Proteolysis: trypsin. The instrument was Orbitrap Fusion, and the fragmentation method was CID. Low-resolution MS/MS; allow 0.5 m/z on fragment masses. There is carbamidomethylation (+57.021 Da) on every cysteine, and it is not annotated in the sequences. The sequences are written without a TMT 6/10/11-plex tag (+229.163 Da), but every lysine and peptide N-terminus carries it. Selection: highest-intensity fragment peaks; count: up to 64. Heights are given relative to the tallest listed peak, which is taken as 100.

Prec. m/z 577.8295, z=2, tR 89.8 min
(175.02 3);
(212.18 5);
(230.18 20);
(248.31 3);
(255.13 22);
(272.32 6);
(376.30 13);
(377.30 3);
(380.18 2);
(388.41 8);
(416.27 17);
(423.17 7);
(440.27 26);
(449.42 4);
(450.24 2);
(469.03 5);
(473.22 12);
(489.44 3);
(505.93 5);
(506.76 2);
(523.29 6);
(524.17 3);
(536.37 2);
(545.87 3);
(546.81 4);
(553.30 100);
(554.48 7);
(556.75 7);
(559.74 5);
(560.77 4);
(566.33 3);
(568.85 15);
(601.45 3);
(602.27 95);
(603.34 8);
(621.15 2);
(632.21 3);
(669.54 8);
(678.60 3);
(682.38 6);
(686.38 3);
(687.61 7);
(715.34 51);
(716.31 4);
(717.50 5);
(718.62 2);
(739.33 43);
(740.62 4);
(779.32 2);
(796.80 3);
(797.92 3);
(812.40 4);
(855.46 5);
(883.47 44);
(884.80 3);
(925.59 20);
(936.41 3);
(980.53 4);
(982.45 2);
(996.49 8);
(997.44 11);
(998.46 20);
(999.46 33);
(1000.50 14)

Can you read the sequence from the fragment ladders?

For precursor m/z 577.8295 and charge 2+: neutral mass 1153.644 Da.

Series: y; read from: C-terminus; start: water plus a proton (19.018):
y1 175.02: +156.00 = R
y? 440.27: +265.25 = a gap (could be H + Q, in either order)
y? 553.30: +113.03 = L/I
y? 682.38: +129.08 = E
y? 739.33: +56.95 = G
Subtracting the last y ion from MH+: 415.32 = W with the terminal +229.16

b ions in order from the N-terminus, measured from a proton (1.007):
b1 416.27: +415.26 = W with the terminal +229.16
b2 473.22: +56.95 = G
b3 602.27: +129.05 = E
b4 715.34: +113.07 = L/I
b5 812.40: +97.06 = P
b6 883.47: +71.07 = A
b7 980.53: +97.06 = P
Spacing between the final b ion and MH+ minus water: 156.11 = R

WGEIPAPR matches; calculated mass 1153.645 Da. The mass differences alone cannot distinguish L from I.

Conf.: 99%
Fragment annotation:
- y1, 175.02
- y2-NH3, 255.13
- b1, 416.27
- y4-NH3, 423.17
- y4, 440.27
- b2, 473.22
- y5-NH3, 536.37
- y5, 553.30
- y5 isotope, 554.48
- parent-H2O 2+, 568.85
- b3, 602.27
- b3 isotope, 603.34
- y6, 682.38
- b4, 715.34
- b4 isotope, 716.31
- y7, 739.33
- b5, 812.40
- a6, 855.46
- b6, 883.47
- b7, 980.53